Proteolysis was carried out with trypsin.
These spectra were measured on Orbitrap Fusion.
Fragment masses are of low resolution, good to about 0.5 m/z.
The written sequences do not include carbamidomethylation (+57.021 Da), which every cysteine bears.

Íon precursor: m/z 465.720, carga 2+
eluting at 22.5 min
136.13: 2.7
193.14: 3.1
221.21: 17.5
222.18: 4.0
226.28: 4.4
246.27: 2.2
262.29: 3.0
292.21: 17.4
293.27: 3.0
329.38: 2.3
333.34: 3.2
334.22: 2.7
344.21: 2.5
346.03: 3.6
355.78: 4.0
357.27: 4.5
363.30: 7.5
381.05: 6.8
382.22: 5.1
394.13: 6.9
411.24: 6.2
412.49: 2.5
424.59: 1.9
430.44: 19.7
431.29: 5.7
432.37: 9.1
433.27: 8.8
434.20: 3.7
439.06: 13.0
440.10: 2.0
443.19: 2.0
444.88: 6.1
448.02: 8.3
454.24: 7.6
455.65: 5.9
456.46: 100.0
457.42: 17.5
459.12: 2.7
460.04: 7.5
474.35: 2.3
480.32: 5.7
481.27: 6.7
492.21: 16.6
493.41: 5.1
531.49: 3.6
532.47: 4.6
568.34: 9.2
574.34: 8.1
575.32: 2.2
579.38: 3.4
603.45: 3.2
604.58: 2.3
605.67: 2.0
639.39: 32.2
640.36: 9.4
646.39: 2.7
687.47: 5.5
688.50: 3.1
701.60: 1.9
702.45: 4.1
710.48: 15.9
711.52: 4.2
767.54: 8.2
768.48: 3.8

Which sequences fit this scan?
YGAFETSR [high]

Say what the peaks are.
[(193.14, "a(2)"), (221.21, "b(2)"), (262.29, "y(2)"), (292.21, "b(3)"), (363.30, "y(3)"), (456.46, "p-H2O(2+)"), (474.35, "y(4)-H2O"), (492.21, "y(4)"), (493.41, "y(4) iso1"), (568.34, "b(5)"), (639.39, "y(5)"), (640.36, "y(5) iso1"), (710.48, "y(6)"), (711.52, "y(6) iso1"), (767.54, "y(7)"), (768.48, "y(7) iso1")]

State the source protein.
Ferredoxin (B2M23_16045, A0AAC9W4B5), residues 109 to 116 (not unique: other genes encoding it, 1).